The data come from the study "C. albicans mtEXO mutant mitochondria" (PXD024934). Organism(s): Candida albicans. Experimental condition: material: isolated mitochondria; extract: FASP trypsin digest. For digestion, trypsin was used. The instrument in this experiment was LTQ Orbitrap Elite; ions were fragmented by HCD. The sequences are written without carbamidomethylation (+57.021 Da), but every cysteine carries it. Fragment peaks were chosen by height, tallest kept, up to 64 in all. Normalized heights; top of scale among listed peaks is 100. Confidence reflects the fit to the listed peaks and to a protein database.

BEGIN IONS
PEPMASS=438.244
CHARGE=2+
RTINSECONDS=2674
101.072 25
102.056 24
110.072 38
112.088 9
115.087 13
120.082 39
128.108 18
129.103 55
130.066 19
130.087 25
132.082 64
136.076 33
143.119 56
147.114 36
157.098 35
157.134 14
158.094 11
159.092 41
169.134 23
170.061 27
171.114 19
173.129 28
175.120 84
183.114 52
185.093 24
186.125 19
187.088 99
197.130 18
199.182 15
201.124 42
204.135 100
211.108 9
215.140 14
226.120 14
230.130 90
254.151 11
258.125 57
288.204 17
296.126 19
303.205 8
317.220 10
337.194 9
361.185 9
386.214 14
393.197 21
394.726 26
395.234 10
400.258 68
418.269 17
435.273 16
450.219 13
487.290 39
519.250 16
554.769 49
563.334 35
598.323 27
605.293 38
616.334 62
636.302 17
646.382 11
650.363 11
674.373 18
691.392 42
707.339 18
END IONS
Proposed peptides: {"SPQQFLR": "99%"}
Modifications: none; Explained intensity: 20%; Bonds covered: 6 of 6; From protein: Vacuolar transporter chaperone (VTC3, A0A1D8PSJ6); Protein positions: 407-413; Protein's organism: Candida albicans; Residues whose order the peaks leave open: none
Peak labels:
175.12	y1
288.20	y2
435.27	y3
563.33	y4
691.39	y5
394.73	y6(2+)
185.09	b2
158.09	y1-17
386.21	y6-17(2+)
296.13	b3-17
157.10	a2
101.07	immonium Q
112.09	immonium R-17
120.08	immonium F